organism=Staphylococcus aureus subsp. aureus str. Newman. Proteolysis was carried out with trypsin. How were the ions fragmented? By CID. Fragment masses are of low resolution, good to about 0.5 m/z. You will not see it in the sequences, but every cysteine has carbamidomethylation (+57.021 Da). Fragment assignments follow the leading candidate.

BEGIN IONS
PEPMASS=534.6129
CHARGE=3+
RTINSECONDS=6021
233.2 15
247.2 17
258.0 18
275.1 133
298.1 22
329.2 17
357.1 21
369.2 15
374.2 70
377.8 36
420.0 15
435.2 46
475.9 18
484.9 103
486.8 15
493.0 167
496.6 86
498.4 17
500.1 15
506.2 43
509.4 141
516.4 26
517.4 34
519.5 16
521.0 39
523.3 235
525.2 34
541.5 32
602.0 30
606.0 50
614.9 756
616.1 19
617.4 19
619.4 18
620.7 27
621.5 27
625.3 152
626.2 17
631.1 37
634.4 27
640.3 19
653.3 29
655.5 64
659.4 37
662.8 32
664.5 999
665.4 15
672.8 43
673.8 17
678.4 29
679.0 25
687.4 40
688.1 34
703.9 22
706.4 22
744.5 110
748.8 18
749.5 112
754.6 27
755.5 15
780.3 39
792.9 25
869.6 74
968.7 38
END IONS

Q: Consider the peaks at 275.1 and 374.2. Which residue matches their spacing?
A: Measured gap 99.1 versus residue mass 99.1: a match to valine (V).

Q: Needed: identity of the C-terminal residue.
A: K, that is, lysine.

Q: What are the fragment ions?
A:
ion	m/z
b(2)	275.1
b(3)-17	357.1
b(3)	374.2
y(6)(2+)	377.8
y(7)(2+)	435.2
y(8)(2+)	484.9
y(12)(3+)	496.6
y(9)(2+)	541.5
y(10)(2+)	614.9
b(5)	634.4
y(5)	653.3
y(11)(2+)	664.5
y(12)(2+)	744.5
y(6)	754.6
y(6) iso1	755.5
y(7)	869.6
y(8)	968.7

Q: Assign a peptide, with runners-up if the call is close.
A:
1. NCVFLVDTFHTLK(+8.01) 99%